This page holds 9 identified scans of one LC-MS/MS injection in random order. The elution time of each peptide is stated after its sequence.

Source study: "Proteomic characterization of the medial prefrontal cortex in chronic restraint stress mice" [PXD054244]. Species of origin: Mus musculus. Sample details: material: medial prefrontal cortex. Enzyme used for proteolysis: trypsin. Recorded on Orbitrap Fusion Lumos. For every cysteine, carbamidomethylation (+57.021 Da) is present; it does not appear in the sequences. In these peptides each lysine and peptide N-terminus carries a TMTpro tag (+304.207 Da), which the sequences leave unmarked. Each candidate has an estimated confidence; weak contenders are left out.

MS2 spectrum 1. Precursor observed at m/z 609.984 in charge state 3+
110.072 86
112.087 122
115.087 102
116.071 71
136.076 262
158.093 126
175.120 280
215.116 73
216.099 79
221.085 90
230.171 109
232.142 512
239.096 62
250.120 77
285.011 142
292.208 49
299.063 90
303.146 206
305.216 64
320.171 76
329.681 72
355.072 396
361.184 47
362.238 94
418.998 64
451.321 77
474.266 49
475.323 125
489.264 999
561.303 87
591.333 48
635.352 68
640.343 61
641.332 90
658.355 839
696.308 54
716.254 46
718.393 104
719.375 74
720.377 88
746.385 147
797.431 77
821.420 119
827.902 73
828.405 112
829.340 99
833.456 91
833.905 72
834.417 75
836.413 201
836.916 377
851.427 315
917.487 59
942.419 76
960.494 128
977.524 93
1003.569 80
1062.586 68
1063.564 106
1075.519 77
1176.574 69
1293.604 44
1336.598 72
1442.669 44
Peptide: GLCTDYRPSLEGR - near certain, 99%
Fragment annotation: imm R-NH3 (112.087), imm Y (136.076), y1-NH3 (158.093), y1 (175.120), y2-NH3 (215.116), y2 (232.142), intact tag (305.216), internal-YR (320.171), y6++ (329.681), y3 (361.184), b1 (362.238), y4 (474.266), b2 (475.323), y8++ (489.264), y5 (561.303), b3 (635.352), y6-H2O (640.343), y6-NH3 (641.332), y6 (658.355), b4-H2O (718.393), y7-NH3 (797.431), b5 (851.427), y8-NH3 (960.494), y8 (977.524), y9-NH3 (1075.519), y10-NH3 (1176.574), y11-NH3 (1336.598)
Eluted at 30.1 min

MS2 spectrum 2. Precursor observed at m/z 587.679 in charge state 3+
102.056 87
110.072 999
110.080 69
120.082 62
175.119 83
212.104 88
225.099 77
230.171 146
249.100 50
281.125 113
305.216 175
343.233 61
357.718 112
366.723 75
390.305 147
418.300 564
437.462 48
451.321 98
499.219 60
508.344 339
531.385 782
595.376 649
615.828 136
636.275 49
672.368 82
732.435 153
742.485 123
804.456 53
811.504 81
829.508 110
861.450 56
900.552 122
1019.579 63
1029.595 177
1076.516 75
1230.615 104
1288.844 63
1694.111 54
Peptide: ILPGGSAEHSGK - near certain, 99%
Fragment annotation: imm E (102.056), imm H (110.072), internal-PGG (212.104), internal-HS (225.099), intact tag (305.216), y4-H2O++ (357.718), y4++ (366.723), a1 (390.305), b1 (418.300), y1 (451.321), internal-PGGSAE (499.219), y2 (508.344), b2 (531.385), y3 (595.376), y10++ (615.828), y11++ (672.368), y4 (732.435), b5 (742.485), b6-H2O (811.504), b6 (829.508), b7 (900.552), b8 (1029.595)
Eluted at 26.5 min

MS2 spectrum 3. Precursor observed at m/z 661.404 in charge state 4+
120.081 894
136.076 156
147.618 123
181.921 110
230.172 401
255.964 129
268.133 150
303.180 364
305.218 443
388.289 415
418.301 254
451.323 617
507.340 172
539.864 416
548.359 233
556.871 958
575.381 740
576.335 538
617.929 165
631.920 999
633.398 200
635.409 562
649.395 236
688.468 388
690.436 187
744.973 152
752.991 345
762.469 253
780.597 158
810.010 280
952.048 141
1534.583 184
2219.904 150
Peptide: KLIDALIENFLEPSK - very likely, 90%
Fragment annotation: imm F (120.081), intact tag (305.218), y1 (451.323), b4++ (539.864), b5++ (575.381), b6++ (631.920), y3 (635.409), b7++ (688.468), b8++ (752.991), b9++ (810.010)
Eluted at 60.5 min

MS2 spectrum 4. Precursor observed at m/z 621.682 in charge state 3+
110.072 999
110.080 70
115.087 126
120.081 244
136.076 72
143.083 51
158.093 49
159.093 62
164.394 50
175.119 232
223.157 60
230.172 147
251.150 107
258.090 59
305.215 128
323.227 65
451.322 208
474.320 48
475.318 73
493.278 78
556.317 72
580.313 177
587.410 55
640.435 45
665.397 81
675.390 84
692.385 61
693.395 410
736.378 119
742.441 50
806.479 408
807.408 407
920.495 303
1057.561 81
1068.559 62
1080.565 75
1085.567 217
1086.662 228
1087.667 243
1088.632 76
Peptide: GMSLLHLAAAQGYAR - near certain, 99%
Fragment annotation: imm H (110.072), internal-AA-CO (115.087), imm Y (136.076), internal-AA (143.083), y1-NH3 (158.093), y1 (175.119), internal-LH-CO (223.157), internal-LH (251.150), intact tag (305.215), b2 (493.278), b3 (580.313), a4 (665.397), b4-H2O (675.390), b4 (693.395), y7 (736.378), b5 (806.479), y8 (807.408), y9 (920.495), y10 (1057.561)
Eluted at 42.1 min

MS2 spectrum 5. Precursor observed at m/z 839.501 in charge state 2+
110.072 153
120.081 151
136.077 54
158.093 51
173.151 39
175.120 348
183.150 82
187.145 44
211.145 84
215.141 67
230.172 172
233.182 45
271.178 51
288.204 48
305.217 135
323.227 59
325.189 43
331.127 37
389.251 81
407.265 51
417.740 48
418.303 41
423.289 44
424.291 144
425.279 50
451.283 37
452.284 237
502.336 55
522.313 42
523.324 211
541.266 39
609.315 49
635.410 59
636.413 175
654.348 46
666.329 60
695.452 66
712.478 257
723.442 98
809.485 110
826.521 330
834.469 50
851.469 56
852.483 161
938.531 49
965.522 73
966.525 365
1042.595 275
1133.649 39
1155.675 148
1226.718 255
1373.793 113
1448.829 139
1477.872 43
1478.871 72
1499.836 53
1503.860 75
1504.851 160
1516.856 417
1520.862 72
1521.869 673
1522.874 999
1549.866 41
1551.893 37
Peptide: FAISENPLITLR - near certain, 99%
Fragment annotation: imm F (120.081), y1-NH3 (158.093), y1 (175.120), internal-PL-CO (183.150), internal-IT-CO (187.145), internal-PL (211.145), internal-IT (215.141), y2-NH3 (271.178), y2 (288.204), intact tag (305.217), internal-NPL (325.189), internal-SEN (331.127), y3 (389.251), a1 (424.291), internal-PLIT (425.279), b1 (452.284), y4 (502.336), b2 (523.324), b3 (636.413), y6-NH3 (695.452), y6 (712.478), b4 (723.442), y7-NH3 (809.485), y7 (826.521), b5-H2O (834.469), b5 (852.483), y8-NH3 (938.531), b6 (966.525), y9 (1042.595), y10 (1155.675), y11 (1226.718), b11 (1503.860)
Eluted at 52.7 min

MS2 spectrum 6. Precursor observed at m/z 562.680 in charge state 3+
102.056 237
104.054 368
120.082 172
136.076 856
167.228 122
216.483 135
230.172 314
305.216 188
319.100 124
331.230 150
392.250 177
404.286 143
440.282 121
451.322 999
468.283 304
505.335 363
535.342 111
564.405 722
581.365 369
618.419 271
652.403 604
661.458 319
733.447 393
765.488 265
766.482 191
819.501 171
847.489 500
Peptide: YIALEMPLK - near certain, 99%
Fragment annotation: imm E (102.056), imm M (104.054), imm Y (136.076), intact tag (305.216), y3++ (331.230), a1 (440.282), y1 (451.322), b1 (468.283), y2 (564.405), b2 (581.365), b3 (652.403), y3 (661.458), b4 (765.488)
Eluted at 50.5 min

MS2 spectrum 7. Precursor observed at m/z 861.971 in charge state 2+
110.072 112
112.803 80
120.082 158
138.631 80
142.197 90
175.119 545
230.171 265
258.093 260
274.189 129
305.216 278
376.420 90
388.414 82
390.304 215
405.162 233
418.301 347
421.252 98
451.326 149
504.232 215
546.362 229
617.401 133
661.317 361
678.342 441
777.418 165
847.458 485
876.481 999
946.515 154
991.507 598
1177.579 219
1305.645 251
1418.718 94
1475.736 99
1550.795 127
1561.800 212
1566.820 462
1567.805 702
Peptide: IQADDVVPCFVR - very likely, 90%
Fragment annotation: imm F (120.082), y1 (175.119), internal-PC (258.093), y2 (274.189), intact tag (305.216), a1 (390.304), internal-PCF (405.162), b1 (418.301), y3 (421.252), internal-VPCF (504.232), b2 (546.362), b3 (617.401), y5-NH3 (661.317), y5 (678.342), y6 (777.418), b5 (847.458), y7 (876.481), b6 (946.515), y8 (991.507), y10 (1177.579), y11 (1305.645)
Eluted at 45.9 min

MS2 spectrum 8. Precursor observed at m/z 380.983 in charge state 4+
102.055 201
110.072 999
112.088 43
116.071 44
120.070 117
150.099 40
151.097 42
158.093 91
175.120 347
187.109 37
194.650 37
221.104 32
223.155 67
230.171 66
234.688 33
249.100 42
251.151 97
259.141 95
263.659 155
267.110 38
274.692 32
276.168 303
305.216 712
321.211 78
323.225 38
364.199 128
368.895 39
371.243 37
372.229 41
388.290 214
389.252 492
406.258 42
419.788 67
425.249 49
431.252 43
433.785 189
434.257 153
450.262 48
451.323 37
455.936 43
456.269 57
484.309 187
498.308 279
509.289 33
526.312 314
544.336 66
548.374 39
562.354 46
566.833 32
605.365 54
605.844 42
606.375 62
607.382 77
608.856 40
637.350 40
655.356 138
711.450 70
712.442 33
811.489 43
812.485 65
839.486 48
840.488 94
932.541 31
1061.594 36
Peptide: EKEHLTR - near certain, 99%
Fragment annotation: imm E (102.055), imm H (110.072), imm R-NH3 (112.088), y1-NH3 (158.093), y1 (175.120), internal-HL-CO (223.155), internal-EH-H2O (249.100), internal-HL (251.151), y2-NH3 (259.141), y4++ (263.659), internal-EH (267.110), y2 (276.168), intact tag (305.216), y3-H2O (371.243), y3-NH3 (372.229), y3 (389.252), b2++ (433.785), b1 (434.257), b3++ (498.308), y4-NH3 (509.289), y4 (526.312), y6++ (544.336), internal-KE (562.354), b4++ (566.833), y5-H2O (637.350), y5 (655.356)
Eluted at 19.6 min

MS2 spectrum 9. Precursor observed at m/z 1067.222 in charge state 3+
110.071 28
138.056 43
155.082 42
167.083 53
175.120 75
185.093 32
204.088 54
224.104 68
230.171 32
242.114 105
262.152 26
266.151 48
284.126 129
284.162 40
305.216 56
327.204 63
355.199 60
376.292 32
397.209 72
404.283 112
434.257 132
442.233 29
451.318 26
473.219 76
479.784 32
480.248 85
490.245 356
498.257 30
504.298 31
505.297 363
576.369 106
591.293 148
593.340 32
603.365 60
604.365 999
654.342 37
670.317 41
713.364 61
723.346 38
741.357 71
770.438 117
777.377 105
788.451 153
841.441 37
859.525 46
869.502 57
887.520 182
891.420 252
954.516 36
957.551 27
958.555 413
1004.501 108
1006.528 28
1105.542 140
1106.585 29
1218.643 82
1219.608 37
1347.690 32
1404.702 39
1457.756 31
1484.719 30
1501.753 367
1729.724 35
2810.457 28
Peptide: EAVPSVAPSGLSGGGGAPGELTINWTPMSR - near certain, 99%
Fragment annotation: internal-PG (155.082), internal-PS-H2O (167.083), y1 (175.120), internal-PS (185.093), internal-PSG-H2O (224.104), internal-PSG (242.114), y2 (262.152), internal-VPS-H2O (266.151), internal-PGE (284.126), internal-VPS (284.162), intact tag (305.216), internal-AVPS (355.199), internal-PGEL (397.209), b1 (434.257), internal-PSGLS (442.233), y4-NH3 (473.219), y4 (490.245), internal-PGELT (498.257), b2 (505.297), a3 (576.369), y5 (591.293), b3 (604.365), b5-H2O (770.438), y6 (777.377), b5 (788.451), a6 (859.525), b6-H2O (869.502), b6 (887.520), y7 (891.420), b7 (958.555), y8 (1004.501), y9 (1105.542), y10 (1218.643), y11 (1347.690), y12 (1404.702), y13-NH3 (1484.719), y13 (1501.753)
Eluted at 51.2 min